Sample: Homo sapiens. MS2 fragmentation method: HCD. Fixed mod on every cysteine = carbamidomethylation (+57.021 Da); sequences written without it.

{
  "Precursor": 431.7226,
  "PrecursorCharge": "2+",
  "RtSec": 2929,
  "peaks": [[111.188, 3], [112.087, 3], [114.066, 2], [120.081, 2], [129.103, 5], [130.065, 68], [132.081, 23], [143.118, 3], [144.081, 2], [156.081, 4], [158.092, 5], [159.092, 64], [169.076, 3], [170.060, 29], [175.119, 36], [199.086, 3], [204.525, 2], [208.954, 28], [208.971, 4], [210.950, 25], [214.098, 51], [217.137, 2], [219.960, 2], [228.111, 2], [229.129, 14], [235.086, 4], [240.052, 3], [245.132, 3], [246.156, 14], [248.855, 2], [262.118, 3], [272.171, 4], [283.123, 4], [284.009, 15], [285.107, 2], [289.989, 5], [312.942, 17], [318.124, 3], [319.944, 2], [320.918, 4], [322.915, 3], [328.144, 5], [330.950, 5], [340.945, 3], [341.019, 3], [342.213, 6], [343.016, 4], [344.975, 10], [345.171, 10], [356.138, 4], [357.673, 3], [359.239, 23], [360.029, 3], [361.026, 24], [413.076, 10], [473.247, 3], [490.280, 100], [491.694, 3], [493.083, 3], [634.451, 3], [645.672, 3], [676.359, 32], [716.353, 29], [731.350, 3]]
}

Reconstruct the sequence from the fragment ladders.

In neutral form, the 2+ precursor at m/z 431.7226 has a mass of 861.431 Da.

Starting from water plus a proton (19.018), the y series reads from the C-terminus:
y1 175.119: +156.101 = R
y2 246.156: +71.037 = A
y3 359.239: +113.083 = L/I
y4 490.280: +131.041 = M
y5 676.359: +186.079 = W
Delta mass, final y ion to intact peptide (MH+): 186.08 = W

Matched peptide: WWMLAR. Calculated mass: 861.432 Da. The mass differences alone cannot distinguish L from I.

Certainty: secure
Peak identities: [(175.119, "y1"), (246.156, "y2"), (359.239, "y3"), (490.280, "y4"), (676.359, "y5"), (158.092, "y1-NH3"), (229.129, "y2-NH3"), (342.213, "y3-NH3"), (345.171, "a2"), (217.137, "int(ML-CO)"), (245.132, "int(ML)"), (318.124, "int(WM)"), (112.087, "immonium R-NH3"), (159.092, "immonium W")]